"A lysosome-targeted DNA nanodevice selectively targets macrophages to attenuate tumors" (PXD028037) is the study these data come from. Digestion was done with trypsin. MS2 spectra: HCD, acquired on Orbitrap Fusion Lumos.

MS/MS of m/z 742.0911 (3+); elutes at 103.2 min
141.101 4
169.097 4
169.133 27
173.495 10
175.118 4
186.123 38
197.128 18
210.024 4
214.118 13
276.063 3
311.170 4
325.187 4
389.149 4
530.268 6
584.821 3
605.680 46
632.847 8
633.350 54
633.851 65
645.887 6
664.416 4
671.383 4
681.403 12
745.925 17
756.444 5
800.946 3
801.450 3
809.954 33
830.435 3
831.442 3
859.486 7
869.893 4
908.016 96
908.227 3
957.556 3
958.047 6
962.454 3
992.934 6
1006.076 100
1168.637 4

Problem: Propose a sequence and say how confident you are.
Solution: NVPVPVQEATLQQRPVVPPR
ID confidence: almost certain
Runners-up: none close

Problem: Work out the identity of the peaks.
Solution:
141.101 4 ?
169.097 4 ?
169.133 27 int. VP-CO
173.495 10 ?
175.118 4 y1
186.123 38 a2
197.128 18 int. VP
210.024 4 ?
214.118 13 b2
276.063 3 ?
311.170 4 b3
325.187 4 int. PVQ
389.149 4 ?
530.268 6 ?
584.821 3 ?
605.680 46 ?
632.847 8 ?
633.350 54 ?
633.851 65 ?
645.887 6 y11²⁺
664.416 4 y6
671.383 4 ?
681.403 12 y12²⁺
745.925 17 y13²⁺
756.444 5 ?
800.946 3 y14-H2O²⁺
801.450 3 y14-NH3²⁺
809.954 33 y14²⁺
830.435 3 ?
831.442 3 ?
859.486 7 y15²⁺
869.893 4 ?
908.016 96 y16²⁺
908.227 3 ?
957.556 3 y17²⁺
958.047 6 ?
962.454 3 ?
992.934 6 ?
1006.076 100 y18²⁺
1168.637 4 ?

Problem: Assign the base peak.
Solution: You are looking at y18²⁺ at m/z 1006.076, which corresponds to the last 18 residues (PVPVQEATLQQRPVVPPR), charge 2+.